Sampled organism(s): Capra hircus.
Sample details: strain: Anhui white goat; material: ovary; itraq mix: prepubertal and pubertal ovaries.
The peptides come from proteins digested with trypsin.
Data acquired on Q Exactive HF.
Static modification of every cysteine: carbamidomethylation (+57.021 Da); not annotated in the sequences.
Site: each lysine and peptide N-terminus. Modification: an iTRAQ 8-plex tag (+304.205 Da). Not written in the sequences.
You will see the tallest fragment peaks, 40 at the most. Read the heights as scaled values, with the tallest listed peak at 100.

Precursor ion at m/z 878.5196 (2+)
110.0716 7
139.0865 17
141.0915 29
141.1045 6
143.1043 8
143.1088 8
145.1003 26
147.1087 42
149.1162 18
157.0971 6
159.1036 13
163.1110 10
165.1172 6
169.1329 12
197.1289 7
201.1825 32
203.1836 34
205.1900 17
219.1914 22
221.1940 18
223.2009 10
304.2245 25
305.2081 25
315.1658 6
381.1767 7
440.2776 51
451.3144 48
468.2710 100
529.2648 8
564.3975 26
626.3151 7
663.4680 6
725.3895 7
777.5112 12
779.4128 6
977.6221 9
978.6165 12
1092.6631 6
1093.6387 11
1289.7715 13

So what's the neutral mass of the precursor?
Result 1755.025 Da; calc: (m/z − 1.00728) × 2.

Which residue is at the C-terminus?
K (lysine).

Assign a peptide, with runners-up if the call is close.
YPVN[Deamidated]SINVLK
Estimated probability: 0.98
Alternatives: n/a

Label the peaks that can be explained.
305.2081 -> tag ion, 315.1658 -> SIN internal, 440.2776 -> a1, 451.3144 -> y1, 468.2710 -> b1, 564.3975 -> y2, 663.4680 -> y3, 777.5112 -> y4, 779.4128 -> b4, 977.6221 -> y6, 1092.6631 -> y7

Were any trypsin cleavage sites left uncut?
The peptide contains none.

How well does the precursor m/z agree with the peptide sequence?
Expected m/z 878.5269; deviation -8.3 ppm.